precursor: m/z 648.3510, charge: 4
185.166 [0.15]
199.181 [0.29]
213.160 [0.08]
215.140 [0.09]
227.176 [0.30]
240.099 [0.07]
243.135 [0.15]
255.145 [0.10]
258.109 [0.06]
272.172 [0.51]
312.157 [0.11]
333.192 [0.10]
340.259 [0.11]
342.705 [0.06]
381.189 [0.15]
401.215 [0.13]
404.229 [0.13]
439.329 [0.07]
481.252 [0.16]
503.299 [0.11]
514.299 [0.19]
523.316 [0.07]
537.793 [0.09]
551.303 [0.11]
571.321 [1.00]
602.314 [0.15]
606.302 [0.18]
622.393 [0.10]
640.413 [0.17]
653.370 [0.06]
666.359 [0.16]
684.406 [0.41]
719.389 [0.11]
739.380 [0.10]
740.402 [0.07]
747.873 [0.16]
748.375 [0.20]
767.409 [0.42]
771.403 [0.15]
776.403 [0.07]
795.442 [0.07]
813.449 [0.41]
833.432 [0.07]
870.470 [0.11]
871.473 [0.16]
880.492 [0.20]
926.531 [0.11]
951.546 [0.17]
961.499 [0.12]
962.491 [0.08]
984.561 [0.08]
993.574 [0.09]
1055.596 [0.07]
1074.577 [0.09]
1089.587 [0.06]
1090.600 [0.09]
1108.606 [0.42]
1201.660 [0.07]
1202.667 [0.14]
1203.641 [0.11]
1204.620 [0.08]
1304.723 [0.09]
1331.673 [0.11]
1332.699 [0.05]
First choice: GLPPWPQLNQLEQYLEIGLEPR
Estimated probability: 0.90
Formula: C120H184N30O34; Calculated mass: 2589.3591 Da; Error: +6.1 ppm; Share of listed intensity explained: 35%; Bonds covered: 10 of 21; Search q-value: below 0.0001; Observed mass: 2589.375 Da; Order not shown by the fragments: G1-W5, P6-Q7, L8-Q13, P21-R22
Interpreted peaks: 571.321: y5 | 272.172: y2 | 684.406: y6 | 813.449: y7 | 514.299: y4 | 606.302: internal PPWPQ | 401.215: y3 | 926.531: y8 | 719.389: internal PPWPQL | 551.303: b5 | 255.145: y2-17 | 795.442: y7-18 | 776.403: b7 | 1089.587: y9 | 342.705: y6^2

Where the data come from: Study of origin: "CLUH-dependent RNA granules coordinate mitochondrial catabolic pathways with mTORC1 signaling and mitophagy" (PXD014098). Sample species: Mus musculus. Digestion enzyme: trypsin. Instrument and fragmentation method: Q Exactive, HCD.